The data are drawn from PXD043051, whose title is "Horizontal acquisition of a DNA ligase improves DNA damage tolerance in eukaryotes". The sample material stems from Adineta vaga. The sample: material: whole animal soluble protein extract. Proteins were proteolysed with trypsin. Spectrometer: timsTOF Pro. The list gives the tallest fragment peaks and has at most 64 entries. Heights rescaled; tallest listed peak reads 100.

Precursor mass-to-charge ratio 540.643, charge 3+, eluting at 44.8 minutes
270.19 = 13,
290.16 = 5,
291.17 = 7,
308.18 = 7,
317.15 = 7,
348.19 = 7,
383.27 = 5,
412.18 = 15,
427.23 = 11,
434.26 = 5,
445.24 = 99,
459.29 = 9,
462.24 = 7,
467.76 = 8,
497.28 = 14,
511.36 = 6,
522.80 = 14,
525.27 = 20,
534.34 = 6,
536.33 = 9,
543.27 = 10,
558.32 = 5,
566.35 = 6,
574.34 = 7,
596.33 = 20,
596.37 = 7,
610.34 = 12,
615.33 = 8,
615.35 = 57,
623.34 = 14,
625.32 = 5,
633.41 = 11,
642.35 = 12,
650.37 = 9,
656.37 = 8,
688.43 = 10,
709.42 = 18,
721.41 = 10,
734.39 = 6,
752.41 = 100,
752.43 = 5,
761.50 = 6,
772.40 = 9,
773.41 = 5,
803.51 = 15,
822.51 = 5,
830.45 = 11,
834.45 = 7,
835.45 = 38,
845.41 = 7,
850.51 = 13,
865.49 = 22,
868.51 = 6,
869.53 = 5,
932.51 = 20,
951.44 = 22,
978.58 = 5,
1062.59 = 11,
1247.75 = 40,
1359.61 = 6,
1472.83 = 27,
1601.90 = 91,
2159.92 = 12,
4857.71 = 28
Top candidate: EDKGIVLLHGIPGSGK
Assignment confidence: 0.99
Formula: C72H122N20O22
Monoisotopic mass: 1618.9043 Da
Explained intensity: 52%
Bond coverage: 11 of 15
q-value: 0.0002
Protein: ATPase AAA-type core domain-containing protein (EDS130_LOCUS30872, A0A814D590)
Protein positions: 233-248
Neutral mass: 1618.907 Da
Assignments: 291.17 y3; 348.19 y4; 445.24 y5; 558.32 y6; 615.35 y7; 308.18 y7^2+; 752.41 y8; 865.49 y9; 978.58 y10; 1247.75 y13; 688.43 y14^2+; 459.29 y14^3+; 543.27 b5; 642.35 b6; 868.51 b8; 1062.59 b10; 427.23 y5-H2O; 734.39 y8-H2O; 1472.83 y15-H2O; 412.18 b4-H2O; 525.27 b5-H2O; 625.32 b6-NH3; 850.51 b8-H2O; 522.80 b10-H2O^2+; 656.37 b13-H2O^2+; 383.27 internal GIVL